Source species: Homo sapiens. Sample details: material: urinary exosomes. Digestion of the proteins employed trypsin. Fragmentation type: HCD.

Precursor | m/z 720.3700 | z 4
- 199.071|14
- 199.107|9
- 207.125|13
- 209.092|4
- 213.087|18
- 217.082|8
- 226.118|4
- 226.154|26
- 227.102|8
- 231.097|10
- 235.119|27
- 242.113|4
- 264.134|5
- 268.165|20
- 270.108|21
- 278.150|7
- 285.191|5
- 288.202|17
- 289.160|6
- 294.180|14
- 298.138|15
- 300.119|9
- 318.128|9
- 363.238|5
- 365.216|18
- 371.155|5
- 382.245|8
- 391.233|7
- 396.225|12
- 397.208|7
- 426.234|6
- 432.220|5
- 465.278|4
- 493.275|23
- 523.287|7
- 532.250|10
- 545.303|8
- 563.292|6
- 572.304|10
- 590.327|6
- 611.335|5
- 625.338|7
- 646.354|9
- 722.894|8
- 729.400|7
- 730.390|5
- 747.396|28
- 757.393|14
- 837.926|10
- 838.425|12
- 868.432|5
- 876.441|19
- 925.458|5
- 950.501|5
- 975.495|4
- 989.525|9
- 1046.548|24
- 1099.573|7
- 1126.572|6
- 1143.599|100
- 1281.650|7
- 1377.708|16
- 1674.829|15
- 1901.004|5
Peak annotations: y3+ +QER 432.22 | y4+ +L 545.30 | y5+ +T 646.35 | y6+ +T 747.40 | y7+ +E 876.44 | y8+ +L 989.53 | y9+ +G 1046.55 | y10+ +P 1143.60 | y10++ 572.30 | y12+ +PH 1377.71 | y15+ +PEA 1674.83 | y15++ 837.93 | y17++ +PK 950.50 | y20++ +VAQ 1099.57 | y10-NH3+ 1126.57 | b3-H2O+ 270.11 | b4-H2O+ 371.16 | int. SE-H2O 199.07 | int. TP 199.11 | int. PH-CO 207.13 | int. PE-H2O 209.09 | int. ET-H2O 213.09 | int. SE 217.08 | int. QP 226.12 | int. PK 226.15 | int. PE 227.10 | int. ET 231.10 | int. PH 235.12 | int. PVA 268.17 | int. PPV 294.18 | int. PEA 298.14 | int. SET-H2O 300.12 | int. SET 318.13 | int. PPVA 365.22 | int. PPPV 391.23 | int. PVAQ 396.23 | int. PGLE 397.21 | int. KPEA 426.23 | int. PPVAQ 493.28 | int. PKPEA 523.29 | int. PEAPH 532.25 | int. PPPVAQ 590.33 | y15++ iso1 838.43
Proposed sequence: ASETPPPVAQPKPEAPHPGLETTLQER at M+1 [tentative]; or ASETPPPVAQ[+0.9840]PKPEAPHPGLETTLQER [speculative]
Either deamidation, or the instrument picked a heavier isotope.
Observed mass: 2877.451 Da (M+1 peak)